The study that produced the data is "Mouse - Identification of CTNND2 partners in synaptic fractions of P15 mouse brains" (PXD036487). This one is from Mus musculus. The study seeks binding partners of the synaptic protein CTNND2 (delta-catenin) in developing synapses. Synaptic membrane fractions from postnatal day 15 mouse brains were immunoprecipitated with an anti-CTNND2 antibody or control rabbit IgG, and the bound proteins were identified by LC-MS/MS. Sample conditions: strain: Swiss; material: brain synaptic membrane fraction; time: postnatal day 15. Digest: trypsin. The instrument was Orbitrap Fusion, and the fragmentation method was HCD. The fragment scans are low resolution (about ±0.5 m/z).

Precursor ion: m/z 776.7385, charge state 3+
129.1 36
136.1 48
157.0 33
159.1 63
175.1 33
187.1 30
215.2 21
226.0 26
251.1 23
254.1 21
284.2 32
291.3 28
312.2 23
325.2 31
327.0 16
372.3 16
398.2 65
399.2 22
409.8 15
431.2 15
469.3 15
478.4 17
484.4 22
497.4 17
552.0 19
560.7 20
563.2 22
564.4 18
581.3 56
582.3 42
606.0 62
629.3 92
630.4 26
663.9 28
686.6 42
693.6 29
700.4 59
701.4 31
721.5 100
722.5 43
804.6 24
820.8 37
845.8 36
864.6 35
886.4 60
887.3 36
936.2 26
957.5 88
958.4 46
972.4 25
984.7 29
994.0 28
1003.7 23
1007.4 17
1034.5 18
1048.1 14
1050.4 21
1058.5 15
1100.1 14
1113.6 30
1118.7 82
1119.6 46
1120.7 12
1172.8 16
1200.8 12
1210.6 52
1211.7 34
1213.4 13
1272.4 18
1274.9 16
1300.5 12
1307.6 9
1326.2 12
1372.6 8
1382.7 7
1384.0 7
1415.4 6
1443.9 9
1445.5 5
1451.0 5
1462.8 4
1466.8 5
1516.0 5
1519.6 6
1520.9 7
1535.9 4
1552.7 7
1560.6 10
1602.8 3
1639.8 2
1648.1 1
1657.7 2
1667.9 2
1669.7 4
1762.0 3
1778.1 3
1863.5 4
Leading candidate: APRPSVLPQGDPGVAWAGPWGGR
Estimated confidence: secure
Modified residues: none
Formula: C106H158N32O28
Theoretical neutral mass: 2327.1923 Da
Precursor error: +0.6 ppm
Matched intensity: 49%
Backbone bonds with an ion: 12 of 22
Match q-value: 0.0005
Protein's organism: Mus musculus
Residues the ladder does not order: A1-R3, P4-L7, G13-V14, G18-G22
Annotation:
y1 175.1
y6 629.3
y7 700.4
y8 886.4
y9 957.5
y11 1113.6
y12 1210.6
y12(2+) 606.0
y14 1382.7
y16(2+) 804.6
b3 325.2
b7 721.5
b8(2+) 409.8
b10 1003.7
b11 1118.7
b14(2+) 686.6
y2-NH3 215.2
y13-H2O 1307.6
y20-NH3(2+) or y20-H2O(2+) 994.0
imm W 159.1
y6 M+1 630.4
y7 M+1 701.4
b7 M+1 722.5
y8 M+1 887.3
y9 M+1 958.4
b11 M+1 1119.6
y12 M+1 1211.7